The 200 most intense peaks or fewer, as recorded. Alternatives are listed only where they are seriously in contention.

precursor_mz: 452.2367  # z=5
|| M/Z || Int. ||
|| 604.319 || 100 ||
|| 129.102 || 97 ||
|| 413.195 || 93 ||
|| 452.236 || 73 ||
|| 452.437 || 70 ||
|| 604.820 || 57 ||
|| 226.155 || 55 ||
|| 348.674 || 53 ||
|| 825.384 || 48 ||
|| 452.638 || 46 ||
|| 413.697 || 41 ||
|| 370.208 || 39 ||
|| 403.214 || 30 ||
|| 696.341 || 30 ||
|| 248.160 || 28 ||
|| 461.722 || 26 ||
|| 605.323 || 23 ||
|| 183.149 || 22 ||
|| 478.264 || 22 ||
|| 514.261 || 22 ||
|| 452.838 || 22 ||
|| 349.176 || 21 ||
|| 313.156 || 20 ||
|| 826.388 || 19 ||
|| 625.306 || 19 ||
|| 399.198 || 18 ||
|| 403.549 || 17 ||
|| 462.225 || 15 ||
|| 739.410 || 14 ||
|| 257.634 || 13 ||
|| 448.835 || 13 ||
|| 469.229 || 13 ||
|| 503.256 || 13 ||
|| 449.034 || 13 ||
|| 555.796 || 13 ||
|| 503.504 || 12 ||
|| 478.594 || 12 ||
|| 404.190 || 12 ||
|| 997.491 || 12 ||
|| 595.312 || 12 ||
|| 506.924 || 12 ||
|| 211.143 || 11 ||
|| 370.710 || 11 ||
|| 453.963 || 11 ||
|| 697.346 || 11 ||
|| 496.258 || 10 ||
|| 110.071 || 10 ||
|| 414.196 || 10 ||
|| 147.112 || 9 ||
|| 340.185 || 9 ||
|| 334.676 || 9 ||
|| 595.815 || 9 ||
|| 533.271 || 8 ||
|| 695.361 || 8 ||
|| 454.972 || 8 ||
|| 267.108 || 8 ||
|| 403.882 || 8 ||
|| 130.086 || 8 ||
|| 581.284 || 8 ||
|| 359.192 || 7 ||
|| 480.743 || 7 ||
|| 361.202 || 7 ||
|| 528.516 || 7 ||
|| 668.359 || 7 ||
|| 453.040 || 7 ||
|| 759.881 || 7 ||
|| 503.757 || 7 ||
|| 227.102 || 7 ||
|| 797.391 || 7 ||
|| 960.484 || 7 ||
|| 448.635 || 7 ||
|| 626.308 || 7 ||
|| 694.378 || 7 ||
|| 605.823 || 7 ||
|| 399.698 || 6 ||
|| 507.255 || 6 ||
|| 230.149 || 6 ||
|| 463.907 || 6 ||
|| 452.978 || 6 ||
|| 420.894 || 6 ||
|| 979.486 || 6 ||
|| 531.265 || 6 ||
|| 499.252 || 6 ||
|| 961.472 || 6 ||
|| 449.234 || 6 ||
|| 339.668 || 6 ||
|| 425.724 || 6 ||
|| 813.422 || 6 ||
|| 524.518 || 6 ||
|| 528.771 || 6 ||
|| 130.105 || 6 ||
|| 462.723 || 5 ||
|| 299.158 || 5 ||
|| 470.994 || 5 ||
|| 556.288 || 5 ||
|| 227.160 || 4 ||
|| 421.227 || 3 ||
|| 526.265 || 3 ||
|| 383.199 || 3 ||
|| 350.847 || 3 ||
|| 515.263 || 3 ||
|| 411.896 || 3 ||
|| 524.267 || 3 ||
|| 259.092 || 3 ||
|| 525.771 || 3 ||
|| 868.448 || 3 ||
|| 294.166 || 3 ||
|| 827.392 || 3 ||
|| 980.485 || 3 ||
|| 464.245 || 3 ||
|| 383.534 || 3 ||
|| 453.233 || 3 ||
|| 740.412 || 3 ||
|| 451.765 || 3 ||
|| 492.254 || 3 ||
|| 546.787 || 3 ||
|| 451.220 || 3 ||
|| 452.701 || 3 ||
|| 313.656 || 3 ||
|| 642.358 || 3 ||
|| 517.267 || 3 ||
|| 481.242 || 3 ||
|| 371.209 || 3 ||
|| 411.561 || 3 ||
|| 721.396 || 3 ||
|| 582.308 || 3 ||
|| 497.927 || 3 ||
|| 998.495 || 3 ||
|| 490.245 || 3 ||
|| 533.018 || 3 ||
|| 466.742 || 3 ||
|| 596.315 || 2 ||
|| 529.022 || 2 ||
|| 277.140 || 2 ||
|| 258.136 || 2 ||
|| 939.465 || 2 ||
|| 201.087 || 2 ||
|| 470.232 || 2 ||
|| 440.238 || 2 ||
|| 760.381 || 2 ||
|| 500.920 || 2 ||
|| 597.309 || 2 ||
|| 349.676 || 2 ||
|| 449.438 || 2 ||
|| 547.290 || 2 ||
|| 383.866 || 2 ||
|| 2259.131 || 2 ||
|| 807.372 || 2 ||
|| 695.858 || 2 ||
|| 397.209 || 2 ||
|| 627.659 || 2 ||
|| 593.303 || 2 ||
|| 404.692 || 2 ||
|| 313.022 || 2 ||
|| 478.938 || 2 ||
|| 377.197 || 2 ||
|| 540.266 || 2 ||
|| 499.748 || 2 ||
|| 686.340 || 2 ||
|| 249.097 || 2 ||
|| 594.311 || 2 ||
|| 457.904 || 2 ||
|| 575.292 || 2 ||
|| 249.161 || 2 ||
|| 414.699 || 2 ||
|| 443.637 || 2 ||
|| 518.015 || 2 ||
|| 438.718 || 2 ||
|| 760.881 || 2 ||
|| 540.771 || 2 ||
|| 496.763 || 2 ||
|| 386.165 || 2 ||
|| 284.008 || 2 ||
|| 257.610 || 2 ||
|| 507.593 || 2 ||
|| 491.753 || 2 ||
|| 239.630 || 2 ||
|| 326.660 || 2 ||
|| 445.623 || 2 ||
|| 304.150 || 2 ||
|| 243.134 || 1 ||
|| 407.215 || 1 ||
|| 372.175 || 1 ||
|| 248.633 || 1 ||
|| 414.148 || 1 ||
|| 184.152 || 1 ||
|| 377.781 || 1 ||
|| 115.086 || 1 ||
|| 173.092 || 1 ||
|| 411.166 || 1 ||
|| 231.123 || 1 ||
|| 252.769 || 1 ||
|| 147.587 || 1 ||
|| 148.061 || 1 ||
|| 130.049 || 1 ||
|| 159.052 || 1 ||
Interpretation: HRTTEAEPKPLEEPKHETK
P(correct): 99%
Modified residues: none
Theoretical neutral mass: 2256.1499 Da
Precursor error: -1.2 ppm
Intensity explained: 85%
Bond coverage: 16 of 18
From protein: Putative RNA-binding protein 15B (RBM15B, Q8NDT2)
Measured neutral mass: 2256.147 Da
Order taken from the database: H1-R2
Fragment ions:
  604.319 y10^2+
  129.102 y1-H2O
  413.195 b7^2+
  452.236 p^5+
  452.437 p^5+ isotope
  604.820 y10^2+ isotope
  226.155 int. PK
  348.674 b6^2+
  825.384 b7
  452.638 p^5+ 2nd isotope
  413.697 b7^2+ isotope
  370.208 y6^2+
  403.214 y10^3+
  696.341 b6
  248.160 y2
  461.722 b8^2+
  605.323 y10^2+ 2nd isotope
  183.149 int. PL-CO
  478.264 y12^3+
  514.261 y4
  452.838 p^5+ 3rd isotope
  349.176 b6^2+ isotope
  313.156 b5^2+
  826.388 b7 isotope
  625.306 b5
  403.549 y10^3+ isotope
  462.225 b8^2+ isotope
  739.410 y6
  257.634 y4^2+
  448.835 p-NH3^5+
  469.229 int. PLEE
  449.034 p-NH3^5+ isotope
  555.796 y9^2+
  478.594 y12^3+ isotope
  404.190 b7-H2O^2+
  997.491 y8
  595.312 y10-H2O^2+
  506.924 b13^3+
  211.143 int. PL
  370.710 y6^2+ isotope
  697.346 b6 isotope
  496.258 b4
  110.071 immonium H
  414.196 b7^2+ 2nd isotope
  147.112 y1
  340.185 int. PLE
  595.815 y10-H2O^2+ isotope
  695.361 b12^2+
  267.108 int. HE
  403.882 y10^3+ 2nd isotope
  130.086 y1-NH3
  359.192 y3-H2O
  361.202 y6-H2O^2+
  668.359 y11^2+
  759.881 b13^2+
  227.102 int. EP
  797.391 a7
  448.635 p-H2O^5+
  626.308 b5 isotope
  694.378 int. PKPLEE
  605.823 y10^2+ 3rd isotope
  507.255 b13^3+ isotope
  230.149 y2-H2O
  463.907 b12^3+
  420.894 b11^3+
  979.486 y8-H2O
  499.252 y8^2+
  449.234 p-NH3^5+ 2nd isotope
  339.668 b6-H2O^2+
  425.724 y7-H2O^2+
  130.105 y1-H2O isotope
  462.723 b8^2+ 2nd isotope
  227.160 int. PK isotope
  421.227 b11^3+ isotope
  383.199 b10^3+
  350.847 b9^3+
  515.263 y4 isotope
  259.092 int. EE
  525.771 b9^2+
  868.448 y7
  294.166 b2
  827.392 b7 2nd isotope
  980.485 y8-H2O isotope
  464.245 b12^3+ isotope
  383.534 b10^3+ isotope
  740.412 y6 isotope
  492.254 int. EPKH
  546.787 y9-H2O^2+
  313.656 b5^2+ isotope
  642.358 y5
  371.209 y6^2+ 2nd isotope
  721.396 y6-H2O
  998.495 y8 isotope
  490.245 y8-H2O^2+
  596.315 y10-H2O^2+ 2nd isotope
  277.140 b2-NH3
  258.136 y4^2+ isotope
  201.087 int. EA
  470.232 int. PLEE isotope
  760.381 b13^2+ isotope
  597.309 a5
  349.676 b6^2+ 2nd isotope
  449.438 p-NH3^5+ 3rd isotope
  547.290 y9-H2O^2+ isotope
  383.866 b10^3+ 2nd isotope
  807.372 b7-H2O
  695.858 b12^2+ isotope
  627.659 b16^3+
  593.303 int. PKHET
  404.692 b7-H2O^2+ isotope
  249.097 int. HE-H2O
  249.161 y2 isotope
  414.699 b7^2+ 3rd isotope
  760.881 b13^2+ 2nd isotope
  507.593 b13^3+ 2nd isotope
  239.630 b4-H2O^2+
  304.150 b5-H2O^2+
  243.134 int. LE
  372.175 int. LEE
  248.633 b4^2+
  184.152 int. PL-CO isotope
  173.092 int. EA-CO
  147.587 b2^2+

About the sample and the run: The sample analysed here came from Homo sapiens. The method of fragmentation was HCD.